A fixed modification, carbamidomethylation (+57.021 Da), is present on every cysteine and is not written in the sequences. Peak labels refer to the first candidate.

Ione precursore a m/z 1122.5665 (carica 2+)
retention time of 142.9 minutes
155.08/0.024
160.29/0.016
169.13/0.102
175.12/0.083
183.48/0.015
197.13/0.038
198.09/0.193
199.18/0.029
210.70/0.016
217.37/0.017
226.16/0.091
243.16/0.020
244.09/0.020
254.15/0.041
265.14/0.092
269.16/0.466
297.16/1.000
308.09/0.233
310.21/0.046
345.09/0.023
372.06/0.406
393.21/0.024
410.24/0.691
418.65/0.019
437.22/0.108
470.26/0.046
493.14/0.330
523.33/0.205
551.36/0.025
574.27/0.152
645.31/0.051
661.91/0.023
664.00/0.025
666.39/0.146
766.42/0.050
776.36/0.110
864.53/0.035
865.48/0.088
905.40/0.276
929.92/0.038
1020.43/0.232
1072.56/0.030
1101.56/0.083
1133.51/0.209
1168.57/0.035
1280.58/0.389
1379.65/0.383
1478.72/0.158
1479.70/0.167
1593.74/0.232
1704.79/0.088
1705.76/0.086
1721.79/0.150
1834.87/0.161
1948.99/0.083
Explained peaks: 297.16 is b3; 410.24 is b4; 269.16 is a3; 1280.58 is y10; 1379.65 is y11; 905.40 is y7; 1593.74 is y13; 1020.43 is y8; 1133.51 is y9; 523.33 is b5; 198.09 is b2; 1478.72 is y12; 574.27 is y4; 1721.79 is y14; 666.39 is internal PVLIQD; 776.36 is y6; 437.22 is y3; 169.13 is internal PV-CO; 865.48 is b8; 1704.79 is y14-NH3; 175.12 is y1; 645.31 is y5; 766.42 is b7; 310.21 is internal PVL; 470.26 is internal LIQD; 197.13 is internal PV; 1072.56 is y18 2+; 244.09 is internal QD
Assignment: (+43.01)-GPVLIQDVVFLDEMAHFDR
Est. probability: 0.85
Chemical formula: C101H154N26O30S
Theoretical neutral mass: 2243.1045 Da
Error: +6.2 ppm
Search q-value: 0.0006
Source protein: Catalase (A0A4D5RXB2)
Position in protein: 26-44
Species: Ixodes scapularis
Neutral mass: 2243.118 Da
Stretches of unproven order: F17-D18

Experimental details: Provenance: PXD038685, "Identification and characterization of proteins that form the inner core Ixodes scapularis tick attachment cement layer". Species in the dataset: Ixodes scapularis and Oryctolagus cuniculus. Experimental condition: extract: urea protein extract, trypsin digest. Enzyme: trypsin. Instrument = Q Exactive HF.